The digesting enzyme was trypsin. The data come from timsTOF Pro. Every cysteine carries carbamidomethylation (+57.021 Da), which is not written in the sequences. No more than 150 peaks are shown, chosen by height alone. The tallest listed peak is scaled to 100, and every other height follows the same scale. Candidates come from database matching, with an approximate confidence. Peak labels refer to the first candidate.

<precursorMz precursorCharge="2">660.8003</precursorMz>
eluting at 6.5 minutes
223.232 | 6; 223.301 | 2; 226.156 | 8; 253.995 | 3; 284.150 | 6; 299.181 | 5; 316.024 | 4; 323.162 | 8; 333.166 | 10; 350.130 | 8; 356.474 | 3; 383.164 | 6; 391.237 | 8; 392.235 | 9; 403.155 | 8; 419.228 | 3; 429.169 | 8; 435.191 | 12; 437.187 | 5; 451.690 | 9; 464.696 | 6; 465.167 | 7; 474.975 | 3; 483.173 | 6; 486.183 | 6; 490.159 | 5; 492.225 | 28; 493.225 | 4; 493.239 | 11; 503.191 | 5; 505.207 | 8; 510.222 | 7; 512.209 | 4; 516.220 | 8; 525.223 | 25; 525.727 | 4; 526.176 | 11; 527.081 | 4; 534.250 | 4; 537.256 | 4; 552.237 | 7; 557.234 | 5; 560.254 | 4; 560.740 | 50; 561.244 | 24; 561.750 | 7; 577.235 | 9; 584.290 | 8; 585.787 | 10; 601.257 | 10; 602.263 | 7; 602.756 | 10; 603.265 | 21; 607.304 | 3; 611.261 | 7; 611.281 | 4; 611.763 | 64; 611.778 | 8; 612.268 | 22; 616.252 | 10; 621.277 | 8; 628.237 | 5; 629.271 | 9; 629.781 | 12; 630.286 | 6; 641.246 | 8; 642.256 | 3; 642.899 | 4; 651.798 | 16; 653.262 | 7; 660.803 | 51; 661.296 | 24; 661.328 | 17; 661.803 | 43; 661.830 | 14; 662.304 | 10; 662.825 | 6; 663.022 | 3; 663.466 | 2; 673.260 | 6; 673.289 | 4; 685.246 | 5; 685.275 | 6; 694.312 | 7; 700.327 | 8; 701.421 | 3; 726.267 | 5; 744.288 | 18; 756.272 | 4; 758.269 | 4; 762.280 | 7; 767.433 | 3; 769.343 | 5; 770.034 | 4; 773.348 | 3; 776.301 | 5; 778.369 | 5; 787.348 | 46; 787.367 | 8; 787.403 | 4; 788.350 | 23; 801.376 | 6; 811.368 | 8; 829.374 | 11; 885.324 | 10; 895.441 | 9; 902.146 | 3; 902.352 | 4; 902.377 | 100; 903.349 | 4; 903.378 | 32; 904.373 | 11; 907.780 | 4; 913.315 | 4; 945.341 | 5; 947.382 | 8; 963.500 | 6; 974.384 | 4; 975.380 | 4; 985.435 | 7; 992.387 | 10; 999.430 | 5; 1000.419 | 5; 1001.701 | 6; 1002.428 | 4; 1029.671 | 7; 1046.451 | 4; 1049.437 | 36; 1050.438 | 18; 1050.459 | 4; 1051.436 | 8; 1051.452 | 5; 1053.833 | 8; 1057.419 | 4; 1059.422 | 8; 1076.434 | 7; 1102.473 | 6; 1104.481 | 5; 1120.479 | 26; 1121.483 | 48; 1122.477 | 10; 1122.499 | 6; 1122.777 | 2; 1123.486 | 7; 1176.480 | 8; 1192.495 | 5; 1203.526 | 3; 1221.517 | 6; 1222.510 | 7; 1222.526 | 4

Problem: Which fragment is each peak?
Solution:
- 902.377: y8
- 660.803: prec++
- 560.740: y10++
- 787.348: y7
- 1049.437: y9
- 903.378: y8 iso1
- 492.225: y4
- 1120.479: y10
- 525.223: y9++
- 561.244: y10++ iso1
- 788.350: y7 iso1
- 603.265: b6-H2O
- 1050.438: y9 iso1
- 651.798: prec-H2O++
- 829.374: b8
- 602.756: y11-NH3++
- 451.690: y8++
- 629.271: y5
- 516.220: y9-H2O++
- 811.368: b8-H2O
- 350.130: internal-FDS
- 700.327: y6
- 1051.436: y9 iso2
- 621.277: b6
- 611.261: y11++
- 552.237: y10-NH3++
- 561.750: y10++ iso2
- 801.376: a8
- 1221.517: y11
- 1102.473: y10-H2O
- 769.343: y7-H2O
- 1222.526: y11 iso1
- 525.727: y9++ iso1
- 493.225: y4 iso1
- 534.250: b5
- 419.228: b4
- 1203.526: y11-H2O

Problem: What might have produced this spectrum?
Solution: VTAFDSAHDTEK
Confidence: confident

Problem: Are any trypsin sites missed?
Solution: It has none.

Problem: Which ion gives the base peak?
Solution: You are looking at y8 at m/z 902.377, which corresponds to the last 8 residues (DSAHDTEK), charge 1+.

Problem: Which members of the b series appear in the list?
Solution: b4, b5, b6 and b8.

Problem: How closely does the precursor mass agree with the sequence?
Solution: Error in ppm: -10.1 (calculated m/z 660.8070).